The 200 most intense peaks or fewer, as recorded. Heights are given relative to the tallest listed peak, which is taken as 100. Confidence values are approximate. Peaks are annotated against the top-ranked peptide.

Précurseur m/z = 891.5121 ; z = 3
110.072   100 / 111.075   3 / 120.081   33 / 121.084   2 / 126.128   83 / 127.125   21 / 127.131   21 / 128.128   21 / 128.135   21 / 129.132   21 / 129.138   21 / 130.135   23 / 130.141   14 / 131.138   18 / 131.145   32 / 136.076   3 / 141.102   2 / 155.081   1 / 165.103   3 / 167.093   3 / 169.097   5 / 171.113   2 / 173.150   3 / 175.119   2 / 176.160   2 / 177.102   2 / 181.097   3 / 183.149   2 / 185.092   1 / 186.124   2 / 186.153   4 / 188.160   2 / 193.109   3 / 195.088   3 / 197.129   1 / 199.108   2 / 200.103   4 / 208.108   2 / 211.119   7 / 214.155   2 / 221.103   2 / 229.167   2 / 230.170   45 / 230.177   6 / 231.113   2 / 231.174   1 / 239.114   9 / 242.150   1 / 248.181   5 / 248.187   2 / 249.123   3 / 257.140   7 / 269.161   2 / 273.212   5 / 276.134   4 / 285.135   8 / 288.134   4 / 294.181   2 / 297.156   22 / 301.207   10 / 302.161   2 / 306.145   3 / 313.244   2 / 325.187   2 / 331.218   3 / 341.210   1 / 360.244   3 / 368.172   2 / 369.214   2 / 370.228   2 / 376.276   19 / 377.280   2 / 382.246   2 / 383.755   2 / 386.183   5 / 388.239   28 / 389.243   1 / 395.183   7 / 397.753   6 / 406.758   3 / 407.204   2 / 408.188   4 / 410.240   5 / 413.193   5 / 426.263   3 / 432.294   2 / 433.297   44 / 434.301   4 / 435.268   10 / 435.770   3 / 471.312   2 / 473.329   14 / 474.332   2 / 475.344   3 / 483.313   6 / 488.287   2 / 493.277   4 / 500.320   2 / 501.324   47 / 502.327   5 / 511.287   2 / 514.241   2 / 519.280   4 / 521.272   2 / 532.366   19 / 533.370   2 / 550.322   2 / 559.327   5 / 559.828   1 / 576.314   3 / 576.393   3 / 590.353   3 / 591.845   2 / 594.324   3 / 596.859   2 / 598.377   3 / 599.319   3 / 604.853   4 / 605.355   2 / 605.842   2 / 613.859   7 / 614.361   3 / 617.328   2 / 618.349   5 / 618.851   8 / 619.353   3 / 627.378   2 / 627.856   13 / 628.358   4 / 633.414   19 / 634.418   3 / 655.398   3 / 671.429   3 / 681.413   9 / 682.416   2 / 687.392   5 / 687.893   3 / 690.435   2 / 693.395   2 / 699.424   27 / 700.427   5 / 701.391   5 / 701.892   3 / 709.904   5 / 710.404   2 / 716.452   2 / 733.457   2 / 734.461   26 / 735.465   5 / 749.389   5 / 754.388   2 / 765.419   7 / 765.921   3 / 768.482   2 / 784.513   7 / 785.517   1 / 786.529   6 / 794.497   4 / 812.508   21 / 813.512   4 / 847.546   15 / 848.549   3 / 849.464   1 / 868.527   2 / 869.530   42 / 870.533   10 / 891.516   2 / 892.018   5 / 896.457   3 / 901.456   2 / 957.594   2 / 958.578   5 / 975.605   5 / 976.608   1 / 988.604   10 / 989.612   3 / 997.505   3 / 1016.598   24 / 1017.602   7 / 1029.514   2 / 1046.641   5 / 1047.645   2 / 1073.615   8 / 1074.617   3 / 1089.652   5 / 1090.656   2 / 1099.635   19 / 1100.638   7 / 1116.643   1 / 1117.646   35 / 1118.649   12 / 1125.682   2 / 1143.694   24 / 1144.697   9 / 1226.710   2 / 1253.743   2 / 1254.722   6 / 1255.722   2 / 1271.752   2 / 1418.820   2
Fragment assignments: 110.072 -> Imm-H, 126.128 -> tag reporter, 501.324 -> b3, 230.170 -> intact tag, 433.297 -> y2, 869.530 -> b7, 1117.646 -> b9, 120.081 -> Imm-F, 131.145 -> tag reporter, 388.239 -> b2, 699.424 -> b5, 734.461 -> y5, 1016.598 -> b8, 1143.694 -> y9, 130.135 -> tag reporter, 297.156 -> internal-QPA, 129.132 -> tag reporter, 129.138 -> tag reporter, 812.508 -> b6, 127.131 -> tag reporter, 128.135 -> tag reporter, 127.125 -> tag reporter, 128.128 -> tag reporter, 633.414 -> y4, 376.276 -> y1, 1099.635 -> b9-H2O, 532.366 -> y3, 131.138 -> tag reporter, 847.546 -> y6, 473.329 -> a3, 130.141 -> tag reporter, 627.856 -> b10^2, 1118.649 -> b9 13C, 301.207 -> b1, 988.604 -> a8, 870.533 -> b7 13C, 1144.697 -> y9 13C, 239.114 -> internal-TH, 681.413 -> b5-H2O, 285.135 -> internal-HF, 618.851 -> b10-H2O^2, 1017.602 -> b8 13C, 257.140 -> internal-HF-CO, 765.419 -> b12^2, 211.119 -> internal-TH-CO, 1100.638 -> b9-H2O 13C, 784.513 -> a6, 483.313 -> b3-H2O, 1089.652 -> a9, 975.605 -> y7, 1046.641 -> y8, 701.391 -> b11^2, 386.183 -> internal-FTH, 502.327 -> b3 13C, 273.212 -> a1, 169.097 -> internal-PA, 958.578 -> y7-NH3, 410.240 -> internal-PAQL, 413.193 -> internal-HFQ, 700.427 -> b5 13C, 735.465 -> y5 13C, 813.512 -> b6 13C, 794.497 -> b6-H2O, 288.134 -> internal-GFT-H2O, 434.301 -> y2 13C, 628.358 -> b10^2 13C, 200.103 -> internal-AQ, 276.134 -> internal-FQ, 765.921 -> b12^2 13C, 619.353 -> b10-H2O^2 13C, 848.549 -> y6 13C, 360.244 -> a2, 671.429 -> a5, 306.145 -> internal-GFT, 181.097 -> internal-PT-H2O, 598.377 -> b4, 989.612 -> a8 13C, 634.418 -> y4 13C, 249.123 -> internal-FT, 701.892 -> b11^2 13C, 111.075 -> Imm-H 13C, 533.370 -> y3 13C, 1125.682 -> y9-H2O, 370.228 -> b2-H2O, 141.102 -> internal-PA-CO, 514.241 -> internal-THFQ, 1271.752 -> y10, 171.113 -> internal-LG, 199.108 -> internal-PT, 716.452 -> y5-H2O, 1253.743 -> y10-H2O, 1090.656 -> a9 13C, 682.416 -> b5-H2O 13C, 957.594 -> y7-H2O, 369.214 -> internal-PTLG, 891.516 -> p^3, 214.155 -> internal-QL-CO, 511.287 -> internal-PAQLT, 221.103 -> internal-TH-H2O, 627.378 -> y10-H2O^2, 617.328 -> internal-PTLGFT, 121.084 -> Imm-F 13C, 1418.820 -> y11, 377.280 -> y1 13C, 474.332 -> a3 13C, 231.113 -> internal-FT-H2O, 368.172 -> internal-FTH-H2O, 1047.645 -> y8 13C, 389.243 -> b2 13C, 976.608 -> y7 13C, 242.150 -> internal-QL, 231.174 -> intact tag 13C, 849.464 -> b14^2, 785.517 -> a6 13C
Match: (tmt)-ASLPTLGFTHFQPAQLTTVGK(tmt) (0.99)
PTMs: a TMT 6/10/11-plex tag on the N-terminus and a TMT 6/10/11-plex tag on K21
Molecular formula: C118[13C]8H200N28[15N]2O33
Explained intensity: 83%
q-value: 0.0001
Residues whose order the peaks leave open: none

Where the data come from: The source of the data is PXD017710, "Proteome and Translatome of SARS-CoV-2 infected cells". The biological material was derived from Homo sapiens. Sample conditions: run type: fraction series; material: cells; fraction: 8. Proteins were proteolysed with trypsin. Run on Q Exactive HF, fragmented with HCD.